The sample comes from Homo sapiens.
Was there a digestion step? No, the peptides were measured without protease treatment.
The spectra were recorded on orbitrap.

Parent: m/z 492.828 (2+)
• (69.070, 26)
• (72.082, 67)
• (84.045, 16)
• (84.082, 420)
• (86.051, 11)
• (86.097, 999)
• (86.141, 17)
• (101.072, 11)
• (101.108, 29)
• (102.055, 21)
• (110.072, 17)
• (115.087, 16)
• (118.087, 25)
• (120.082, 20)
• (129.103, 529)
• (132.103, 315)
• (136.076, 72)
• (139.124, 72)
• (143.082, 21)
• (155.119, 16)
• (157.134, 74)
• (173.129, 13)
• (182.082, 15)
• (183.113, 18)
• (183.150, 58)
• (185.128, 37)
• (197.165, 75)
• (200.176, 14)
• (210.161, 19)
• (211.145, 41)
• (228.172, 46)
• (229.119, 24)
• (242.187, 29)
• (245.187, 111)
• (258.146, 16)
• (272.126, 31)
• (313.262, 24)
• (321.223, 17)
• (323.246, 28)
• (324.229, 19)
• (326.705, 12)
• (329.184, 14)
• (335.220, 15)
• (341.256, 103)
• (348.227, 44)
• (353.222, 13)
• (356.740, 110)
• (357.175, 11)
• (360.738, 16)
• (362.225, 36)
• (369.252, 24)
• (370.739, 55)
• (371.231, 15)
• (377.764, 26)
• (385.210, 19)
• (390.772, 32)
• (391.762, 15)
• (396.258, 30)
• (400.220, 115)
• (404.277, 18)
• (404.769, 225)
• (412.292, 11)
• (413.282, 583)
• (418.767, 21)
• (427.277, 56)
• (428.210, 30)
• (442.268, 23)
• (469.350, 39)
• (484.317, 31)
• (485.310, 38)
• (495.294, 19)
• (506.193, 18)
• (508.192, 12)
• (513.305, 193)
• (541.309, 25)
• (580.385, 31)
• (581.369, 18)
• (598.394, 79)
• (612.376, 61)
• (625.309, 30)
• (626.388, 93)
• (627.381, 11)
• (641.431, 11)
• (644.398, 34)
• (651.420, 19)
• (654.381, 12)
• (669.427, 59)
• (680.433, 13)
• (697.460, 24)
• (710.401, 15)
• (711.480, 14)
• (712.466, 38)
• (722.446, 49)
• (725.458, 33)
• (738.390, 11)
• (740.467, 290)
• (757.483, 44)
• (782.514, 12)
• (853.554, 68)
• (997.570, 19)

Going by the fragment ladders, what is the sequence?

The 2+ precursor at m/z 492.828 corresponds to a neutral mass of 983.641 Da.

y ions, from the C-terminus, starting at water plus a proton (19.018):
y1 132.103: +113.085 = L/I
y2 245.187: +113.084 = L/I
y? 644.398: +399.211 = an open gap
y? 757.483: +113.085 = L/I
Step from the final y ion to the whole peptide (MH+): 227.17 = maybe K + V; order not shown

b ladder from the N-terminus, baseline proton = 1.007:
b2 228.172: +227.165 = maybe K + V; order not shown
b3 341.256: +113.084 = L/I
b4 469.350: +128.094 = K
b5 598.394: +129.044 = E
b6 669.427: +71.033 = A
b7 740.467: +71.040 = A
b8 853.554: +113.087 = L/I
From the last b ion up to MH+ less water: 113.08 = L/I

That gives <gap 227.165>LKEAALL; these steps do not settle the rest. Mass does not tell L from I, so L stands for either.

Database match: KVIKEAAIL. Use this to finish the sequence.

KV accounts for the 227.165 gap (calc. 227.163).
Whole peptide: calculated 983.638 Da, measured 983.641.

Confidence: 99%
Peak labels:
- 132.103: y1
- 245.187: y2
- 644.398: y6
- 757.483: y7
- 228.172: b2
- 341.256: b3
- 469.350: b4
- 598.394: b5
- 669.427: b6
- 335.220: b6^2
- 740.467: b7
- 370.739: b7^2
- 853.554: b8
- 427.277: b8^2
- 369.252: y4-18
- 626.388: y6-18
- 210.161: b2-18
- 211.145: b2-17
- 323.246: b3-18
- 324.229: b3-17
- 580.385: b5-18
- 581.369: b5-17
- 651.420: b6-18
- 326.705: b6-17^2
- 362.225: b7-17^2
- 418.767: b8-17^2
- 101.108: a1
- 200.176: a2
- 313.262: a3
- 484.317: parent-17^2
- 115.087: internal-AA-28
- 143.082: internal-AA
- 157.134: internal-AI-28
- 185.128: internal-AI
- 242.187: internal-IK
- 258.146: internal-KE
- 272.126: internal-EAA
- 329.184: internal-KEA
- 353.222: internal-IKE-18
- 371.231: internal-IKE
- 385.210: internal-EAAI
- 400.220: internal-KEAA
- 442.268: internal-IKEA
- 72.082: imm(V)
- 84.045: imm(E-18)
- 84.082: imm(K-17)
- 86.097: imm(L/I)
- 102.055: imm(E)